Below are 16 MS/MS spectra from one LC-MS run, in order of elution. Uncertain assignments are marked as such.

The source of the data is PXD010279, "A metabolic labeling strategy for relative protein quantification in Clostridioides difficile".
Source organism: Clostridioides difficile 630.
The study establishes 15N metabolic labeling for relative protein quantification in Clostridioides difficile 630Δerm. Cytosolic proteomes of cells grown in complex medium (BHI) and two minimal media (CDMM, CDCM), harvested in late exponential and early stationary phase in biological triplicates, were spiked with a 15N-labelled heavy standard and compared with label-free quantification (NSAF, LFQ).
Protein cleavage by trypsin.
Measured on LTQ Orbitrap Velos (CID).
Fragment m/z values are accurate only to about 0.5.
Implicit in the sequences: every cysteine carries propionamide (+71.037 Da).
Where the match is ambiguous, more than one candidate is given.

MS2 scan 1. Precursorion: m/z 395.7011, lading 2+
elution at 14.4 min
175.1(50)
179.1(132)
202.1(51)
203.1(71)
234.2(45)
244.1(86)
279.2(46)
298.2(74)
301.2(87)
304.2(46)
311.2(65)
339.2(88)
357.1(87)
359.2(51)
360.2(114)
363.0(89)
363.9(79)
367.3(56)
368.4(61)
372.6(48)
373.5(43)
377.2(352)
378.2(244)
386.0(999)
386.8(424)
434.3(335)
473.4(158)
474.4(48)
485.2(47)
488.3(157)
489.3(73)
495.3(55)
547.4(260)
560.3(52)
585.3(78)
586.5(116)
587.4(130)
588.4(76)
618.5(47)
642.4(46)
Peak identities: 434.3: y4, 547.4: y5, 339.2: b4-H2O, 357.1: b4, 244.1: b3, 367.3: y7++, 618.5: y6, 234.2: y2
Top candidate: GN(deam)AIAESK [0.99]
Monoisotopic mass: 789.3868 Da
Share of listed intensity explained: 19%
Source protein: 2,3-bisphosphoglycerate-independent phosphoglycerate mutase (gpmI, Q181T7)
Location: 22-29

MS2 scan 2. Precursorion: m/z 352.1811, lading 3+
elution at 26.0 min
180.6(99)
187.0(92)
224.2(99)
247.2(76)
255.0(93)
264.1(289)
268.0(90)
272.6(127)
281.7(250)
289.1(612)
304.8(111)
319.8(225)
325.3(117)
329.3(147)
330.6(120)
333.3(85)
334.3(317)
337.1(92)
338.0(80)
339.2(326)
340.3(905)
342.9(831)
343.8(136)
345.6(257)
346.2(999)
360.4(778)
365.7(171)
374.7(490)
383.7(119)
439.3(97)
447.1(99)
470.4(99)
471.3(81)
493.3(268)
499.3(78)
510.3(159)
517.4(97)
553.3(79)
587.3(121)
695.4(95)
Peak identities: 360.4: y3, 289.1: y2, 374.7: b7-H2O++, 339.2: b6-H2O++, 493.3: b4, 281.7: y5++, 383.7: b7++, 304.8: b5++, 224.2: y4++, 447.1: y4, 695.4: b6, 247.2: b4++
Top candidate: LHIEN(deam)SANR [0.98]
Monoisotopic mass: 1053.5203 Da
Share of listed intensity explained: 35%
Source protein: Oxidative stress glutamate synthase (CD630_08280, Q18A21)
Location: 424-432

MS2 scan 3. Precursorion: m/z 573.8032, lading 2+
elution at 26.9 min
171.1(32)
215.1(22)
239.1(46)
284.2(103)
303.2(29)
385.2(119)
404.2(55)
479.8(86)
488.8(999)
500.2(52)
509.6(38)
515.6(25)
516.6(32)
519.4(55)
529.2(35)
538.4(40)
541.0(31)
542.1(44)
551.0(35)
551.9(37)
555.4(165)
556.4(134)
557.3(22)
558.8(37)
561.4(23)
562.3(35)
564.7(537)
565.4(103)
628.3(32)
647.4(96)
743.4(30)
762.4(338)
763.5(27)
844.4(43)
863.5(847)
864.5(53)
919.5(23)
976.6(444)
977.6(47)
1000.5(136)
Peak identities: 488.8: y9++, 863.5: y8, 564.7: precursor-H2O++, 976.6: y9, 762.4: y7, 1000.5: b10, 385.2: b4, 284.2: b3, 647.4: y6, 479.8: y9-H2O++, 519.4: y5, 404.2: y4, 864.5: y8 M+1, 500.2: b5, 977.6: y9 M+1, 844.4: b8, 538.4: y10++, 628.3: b6, 171.1: b2, 743.4: b7, 303.2: y3, 763.5: y7 M+1
Top candidate: AVITDQDTGVK [0.99]
Monoisotopic mass: 1145.5928 Da
Share of listed intensity explained: 83%
Source protein: Aldehyde-alcohol dehydrogenase (adhE1, Q184F6)
Location: 613-623

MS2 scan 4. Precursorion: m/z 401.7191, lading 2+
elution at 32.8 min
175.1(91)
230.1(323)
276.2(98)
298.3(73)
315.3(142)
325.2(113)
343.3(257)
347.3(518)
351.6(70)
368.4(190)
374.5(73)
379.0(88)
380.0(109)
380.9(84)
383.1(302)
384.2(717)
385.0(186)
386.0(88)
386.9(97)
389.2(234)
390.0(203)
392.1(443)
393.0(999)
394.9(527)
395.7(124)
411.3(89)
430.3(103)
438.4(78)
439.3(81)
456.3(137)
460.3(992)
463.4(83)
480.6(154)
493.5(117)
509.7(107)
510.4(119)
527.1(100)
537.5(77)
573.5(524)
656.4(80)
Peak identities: 393.0: precursor-H2O++, 460.3: y4, 573.5: y5, 347.3: y3, 230.1: b2, 343.3: b3, 315.3: a3, 456.3: b4, 510.4: b5-NH3, 325.2: b3-H2O, 276.2: y2, 439.3: b4-NH3, 656.4: b6, 438.4: b4-H2O
Top candidate: NN(deam)ILAEK [0.75]; alternatively N(deam)NILAEK [0.25]
Source protein: Bifunctional purine biosynthesis protein PurH (purH, Q18CW0)
Location: 377-383

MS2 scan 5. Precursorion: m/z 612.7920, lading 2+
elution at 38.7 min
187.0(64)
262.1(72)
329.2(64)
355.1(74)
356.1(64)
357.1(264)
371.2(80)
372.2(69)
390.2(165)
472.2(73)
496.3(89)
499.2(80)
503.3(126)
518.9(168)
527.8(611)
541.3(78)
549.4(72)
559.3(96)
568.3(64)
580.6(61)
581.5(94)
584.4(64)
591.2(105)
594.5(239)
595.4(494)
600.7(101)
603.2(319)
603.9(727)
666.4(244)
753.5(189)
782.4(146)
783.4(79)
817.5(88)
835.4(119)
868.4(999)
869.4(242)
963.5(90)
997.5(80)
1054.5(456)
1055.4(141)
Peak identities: 868.4: y7, 603.9: precursor-H2O++, 527.8: y9++, 1054.5: y9, 357.1: b4, 666.4: y5, 869.4: y7 M+1, 753.5: y6, 518.9: y9-H2O++, 390.2: y3, 1055.4: y9 M+1, 503.3: y4, 835.4: b8, 559.3: b6, 963.5: b9, 817.5: b8-H2O, 499.2: y8++, 997.5: y8, 541.3: b6-H2O, 472.2: b5, 262.1: y2, 329.2: a4, 584.4: y10++
Top candidate: GLGEN(deam)SYIQDK [0.99]
Monoisotopic mass: 1223.5670 Da
Share of listed intensity explained: 70%
Source protein: Sirohydrochlorin cobaltochelatase (cbiK, Q180S2)
Location: 237-247

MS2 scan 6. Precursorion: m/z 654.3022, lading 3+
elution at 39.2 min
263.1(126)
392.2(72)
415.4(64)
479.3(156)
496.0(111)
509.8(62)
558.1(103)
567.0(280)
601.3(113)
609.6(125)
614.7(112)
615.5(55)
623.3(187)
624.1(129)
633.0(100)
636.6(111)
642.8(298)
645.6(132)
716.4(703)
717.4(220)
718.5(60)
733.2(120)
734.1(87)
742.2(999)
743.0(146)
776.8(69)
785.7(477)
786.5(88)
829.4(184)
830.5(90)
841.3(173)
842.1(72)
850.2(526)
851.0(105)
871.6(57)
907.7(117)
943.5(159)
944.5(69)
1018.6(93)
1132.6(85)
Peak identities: 742.2: y13++, 716.4: y6, 850.2: y15++, 785.7: y14++, 642.8: y11++, 567.0: b10++, 717.4: y6 M+1, 623.3: b11++, 829.4: y7, 943.5: y8, 479.3: b4, 263.1: b2, 907.7: y16++, 601.3: y5, 1018.6: b9, 830.5: y7 M+1, 1132.6: b10, 392.2: b3, 944.5: y8 M+1, 415.4: y7++, 509.8: b9++
Top candidate: FDESPTNKVNIN(deam)GSYM(ox)K [0.98]
Monoisotopic mass: 1959.8884 Da
Share of listed intensity explained: 72%
Source protein: Inositol-5'-monophosphate dehydrogenase (IMP dehydrogenase) (IMPDH) (IMPD) (guaB, Q185K9)
Location: 387-403

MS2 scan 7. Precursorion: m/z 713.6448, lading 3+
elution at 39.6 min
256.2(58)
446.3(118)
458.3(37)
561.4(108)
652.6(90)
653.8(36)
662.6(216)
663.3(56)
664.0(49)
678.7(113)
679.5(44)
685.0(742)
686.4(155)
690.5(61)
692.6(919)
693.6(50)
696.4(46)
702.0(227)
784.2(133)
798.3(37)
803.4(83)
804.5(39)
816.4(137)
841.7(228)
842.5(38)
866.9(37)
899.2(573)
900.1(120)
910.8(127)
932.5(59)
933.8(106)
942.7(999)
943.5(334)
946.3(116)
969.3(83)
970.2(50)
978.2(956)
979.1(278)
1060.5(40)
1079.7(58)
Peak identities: 942.7: y16++, 978.2: y17++, 685.0: y18+++, 899.2: y15++, 841.7: y14++, 662.6: y11++, 816.4: b8, 784.2: y13++, 446.3: y4, 561.4: y5, 652.6: y17+++, 803.4: y7, 690.5: y6, 932.5: y8, 256.2: b3, 1079.7: y9, 1060.5: b10, 804.5: y7 M+1, 866.9: b16-H2O++, 798.3: b8-H2O, 458.3: b5
Top candidate: SPASDDENPM(ox)FELEN(deam)GNKK [0.95]
Monoisotopic mass: 2137.9110 Da
Share of listed intensity explained: 62%
Source protein: (R)-2-hydroxy-4-methylpentanoate CoA-transferase (hadA, Q5U921)
Location: 51-69

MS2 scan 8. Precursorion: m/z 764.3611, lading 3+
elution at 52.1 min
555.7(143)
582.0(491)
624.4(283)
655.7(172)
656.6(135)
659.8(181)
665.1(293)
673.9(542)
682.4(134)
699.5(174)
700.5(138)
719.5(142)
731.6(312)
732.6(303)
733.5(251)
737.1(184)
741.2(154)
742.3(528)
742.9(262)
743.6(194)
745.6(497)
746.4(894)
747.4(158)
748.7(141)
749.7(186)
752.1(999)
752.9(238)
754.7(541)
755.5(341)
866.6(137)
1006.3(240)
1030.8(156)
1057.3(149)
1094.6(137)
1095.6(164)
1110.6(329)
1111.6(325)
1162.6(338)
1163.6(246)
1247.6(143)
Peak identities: 582.0: y10++, 1162.6: y10, 731.6: y13++, 1163.6: y10 M+1
Top candidate: LVCEAANGPTTPEADEVFAER with an M+1 precursor [0.30]

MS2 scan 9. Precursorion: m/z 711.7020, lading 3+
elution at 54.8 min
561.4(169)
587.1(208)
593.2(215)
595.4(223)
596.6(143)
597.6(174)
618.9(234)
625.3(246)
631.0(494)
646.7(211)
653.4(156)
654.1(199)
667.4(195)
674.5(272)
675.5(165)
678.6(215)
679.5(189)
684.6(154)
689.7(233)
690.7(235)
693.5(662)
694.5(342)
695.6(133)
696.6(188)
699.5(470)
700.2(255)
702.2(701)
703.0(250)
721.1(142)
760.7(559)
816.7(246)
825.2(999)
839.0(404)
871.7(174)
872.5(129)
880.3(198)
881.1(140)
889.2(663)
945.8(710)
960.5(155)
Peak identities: 825.2: y14++, 945.8: y16++, 889.2: y15++, 760.7: y13++, 631.0: y16+++, 674.5: y6, 595.4: b5-H2O, 646.7: y11++, 561.4: y5
Top candidate: EILQEVEVM(ox)KNELNVNSK with an M+1 precursor [0.85]
Monoisotopic mass: 2131.0831 Da
Share of listed intensity explained: 36%
Source protein: Serine--tRNA ligase (serS1, Q18C97)
Location: 40-57

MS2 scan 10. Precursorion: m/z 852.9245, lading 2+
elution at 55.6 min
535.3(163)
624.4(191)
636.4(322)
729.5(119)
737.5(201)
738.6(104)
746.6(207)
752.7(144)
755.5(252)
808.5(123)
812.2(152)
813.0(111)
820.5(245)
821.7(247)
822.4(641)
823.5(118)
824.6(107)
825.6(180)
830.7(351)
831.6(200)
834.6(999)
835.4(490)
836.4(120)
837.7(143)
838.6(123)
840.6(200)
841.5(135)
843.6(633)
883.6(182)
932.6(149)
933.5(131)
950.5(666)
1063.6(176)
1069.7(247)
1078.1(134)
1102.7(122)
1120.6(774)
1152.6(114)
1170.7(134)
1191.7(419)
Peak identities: 1120.6: y11, 950.5: y9, 822.4: y8, 843.6: precursor-H2O++, 1191.7: y12, 636.4: y6, 755.5: b8, 1069.7: b11, 737.5: b8-H2O, 624.4: b7-H2O, 883.6: b9, 1063.6: y10, 535.3: y5, 1170.7: b12, 823.5: y8 M+1, 1152.6: b12-H2O, 738.6: b8-H2O M+1
Top candidate: SIAEIAGLQN(deam)ATGSDTR [0.95]
Monoisotopic mass: 1703.8326 Da
Share of listed intensity explained: 52%
Source protein: Glycine reductase complex component C subunit beta (Protein PC beta) (grdC, Q185M4)
Location: 239-255

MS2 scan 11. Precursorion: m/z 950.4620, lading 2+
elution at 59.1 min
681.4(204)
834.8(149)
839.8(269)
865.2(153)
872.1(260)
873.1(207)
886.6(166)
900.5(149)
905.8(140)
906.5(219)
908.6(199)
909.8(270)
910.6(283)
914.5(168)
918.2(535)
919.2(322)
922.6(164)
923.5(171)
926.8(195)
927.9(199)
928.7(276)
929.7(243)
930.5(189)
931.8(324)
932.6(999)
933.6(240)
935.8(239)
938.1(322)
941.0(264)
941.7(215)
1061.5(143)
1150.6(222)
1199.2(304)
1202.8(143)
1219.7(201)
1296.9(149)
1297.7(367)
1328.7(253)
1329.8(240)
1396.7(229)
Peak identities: 1297.7: y11, 1396.7: y12, 1150.6: y10, 941.7: precursor-H2O++, 681.4: y6, 1219.7: b10, 908.6: y8, 1202.8: b10-NH3
Top candidate: LNYIVFNQNISNM(ox)AN(deam)K [0.30]; alternatively LNYIVFNQNISN(deam)M(ox)ANK [0.30]

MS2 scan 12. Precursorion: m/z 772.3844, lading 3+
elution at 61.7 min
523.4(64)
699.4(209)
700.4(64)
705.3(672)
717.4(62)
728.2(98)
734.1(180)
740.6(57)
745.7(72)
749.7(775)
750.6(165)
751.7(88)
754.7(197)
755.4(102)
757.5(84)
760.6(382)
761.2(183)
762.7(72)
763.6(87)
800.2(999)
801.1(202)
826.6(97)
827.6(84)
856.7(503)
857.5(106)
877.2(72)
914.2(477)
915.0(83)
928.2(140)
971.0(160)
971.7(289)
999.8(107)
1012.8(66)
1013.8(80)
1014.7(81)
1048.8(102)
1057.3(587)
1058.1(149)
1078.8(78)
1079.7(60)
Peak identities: 800.2: y15++, 749.7: y14++, 705.3: y20+++, 1057.3: y20++, 856.7: y16++, 914.2: y17++, 761.2: y7, 734.1: y21+++, 971.0: y18++, 999.8: y19++, 523.4: y10++, 717.4: b7, 740.6: y14-H2O++
Top candidate: DSN(deam)GNDLTPELIGNINTDKVGK [0.80]; alternatively DSNGN(deam)DLTPELIGNINTDKVGK [0.05]
Source protein: Cell wall binding protein cwp12 (cwp12, Q183N1)
Location: 335-356

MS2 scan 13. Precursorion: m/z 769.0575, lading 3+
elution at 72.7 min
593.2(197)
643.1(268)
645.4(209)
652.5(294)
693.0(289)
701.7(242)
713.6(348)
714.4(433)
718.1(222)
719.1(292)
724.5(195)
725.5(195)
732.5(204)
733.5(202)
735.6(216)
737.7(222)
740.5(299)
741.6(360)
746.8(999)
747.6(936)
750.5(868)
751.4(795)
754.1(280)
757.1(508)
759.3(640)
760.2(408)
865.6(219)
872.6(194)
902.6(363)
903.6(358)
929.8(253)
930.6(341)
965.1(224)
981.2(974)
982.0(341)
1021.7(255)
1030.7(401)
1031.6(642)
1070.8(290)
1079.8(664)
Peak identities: 759.3: b14++, 1030.7: b19++, 930.6: b17++, 652.5: b12++, 693.0: b13-H2O++, 1021.7: b19-H2O++, 701.7: b13++, 965.1: b18-H2O++
Top candidate: KENEVMSVGLDTVN(deam)NVESLVK [0.35]; alternatively KENEVMSVGLDTVNN(deam)VESLVK [0.15]; alternatively KEN(deam)EVMSVGLDTVNNVESLVK [0.05]

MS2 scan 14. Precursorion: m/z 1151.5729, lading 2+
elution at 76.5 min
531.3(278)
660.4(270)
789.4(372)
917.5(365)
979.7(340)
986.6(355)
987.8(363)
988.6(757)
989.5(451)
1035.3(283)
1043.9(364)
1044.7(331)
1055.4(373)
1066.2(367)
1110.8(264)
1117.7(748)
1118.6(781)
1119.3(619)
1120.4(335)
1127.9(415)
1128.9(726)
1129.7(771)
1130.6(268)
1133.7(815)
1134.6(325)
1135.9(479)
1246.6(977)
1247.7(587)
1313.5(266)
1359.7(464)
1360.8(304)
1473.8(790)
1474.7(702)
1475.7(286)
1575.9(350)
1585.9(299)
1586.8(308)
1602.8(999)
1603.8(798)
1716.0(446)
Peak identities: 1602.8: y13, 1246.6: y10, 1603.8: y13 M+1, 1473.8: y12, 988.6: y8, 1117.7: y9, 1474.7: y12 M+1, 1247.7: y10 M+1, 1359.7: y11, 989.5: y8 M+1, 1716.0: y14, 789.4: y6, 917.5: y7, 979.7: y16++, 1586.8: y13-NH3 M+1, 1360.8: y11 M+1, 1585.9: y13-NH3, 1035.3: y17-H2O++, 531.3: y4, 660.4: y5, 1313.5: b11
Top candidate: TIEELIENLEEAQEEKEVR with an M+1 precursor [0.99]
Monoisotopic mass: 2300.1384 Da
Share of listed intensity explained: 56%
Source protein: Phosphohexomutase (CD630_23180, Q185J2)
Location: 388-406

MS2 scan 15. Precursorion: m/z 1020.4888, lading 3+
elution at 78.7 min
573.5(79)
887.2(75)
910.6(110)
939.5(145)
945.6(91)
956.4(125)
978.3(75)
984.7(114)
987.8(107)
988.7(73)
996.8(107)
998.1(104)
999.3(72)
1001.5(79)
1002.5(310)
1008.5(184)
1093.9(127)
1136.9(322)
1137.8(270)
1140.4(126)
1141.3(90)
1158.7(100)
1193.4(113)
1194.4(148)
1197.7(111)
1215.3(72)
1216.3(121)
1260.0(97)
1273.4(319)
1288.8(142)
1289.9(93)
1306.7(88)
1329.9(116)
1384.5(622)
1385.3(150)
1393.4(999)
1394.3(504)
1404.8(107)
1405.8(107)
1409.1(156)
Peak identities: 1393.4: b25++, 1384.5: b25-H2O++, 1273.4: y22++, 1002.5: b9-H2O, 1409.1: y25++, 939.5: y25+++, 1093.9: y19++, 1329.9: y23++, 984.7: y17++, 910.6: y24+++, 945.6: y8, 1306.7: a12, 573.5: y10++, 887.2: y23+++, 1215.3: y21++
Top candidate: ELSALDDEFAKDTSEFDSLDELKADVR with an M+1 precursor [0.90]
Monoisotopic mass: 3057.4302 Da
Share of listed intensity explained: 49%
Source protein: Trigger factor (tig, Q180E9)
Location: 246-272

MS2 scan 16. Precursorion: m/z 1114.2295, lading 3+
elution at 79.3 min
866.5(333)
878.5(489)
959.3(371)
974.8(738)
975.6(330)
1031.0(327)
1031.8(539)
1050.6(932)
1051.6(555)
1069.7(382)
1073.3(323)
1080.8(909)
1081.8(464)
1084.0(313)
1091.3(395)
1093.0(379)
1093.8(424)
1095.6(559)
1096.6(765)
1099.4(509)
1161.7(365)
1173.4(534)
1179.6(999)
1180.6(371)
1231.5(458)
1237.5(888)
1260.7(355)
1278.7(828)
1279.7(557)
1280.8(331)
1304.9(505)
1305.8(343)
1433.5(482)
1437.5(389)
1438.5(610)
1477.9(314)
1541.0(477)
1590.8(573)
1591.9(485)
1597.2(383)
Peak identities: 1179.6: y11, 1050.6: y10, 1080.8: b17++, 1278.7: y12, 974.8: b15++, 1590.8: b12, 1279.7: y12 M+1, 1051.6: y10 M+1, 1304.9: b21++, 878.5: y8, 1591.9: b12 M+1, 1433.5: b24++, 1180.6: y11 M+1, 1031.0: b16++
Top candidate: FYLNQLYDKYELPIFIVEN(deam)GFGAEDVLK with an M+2 precursor [0.45]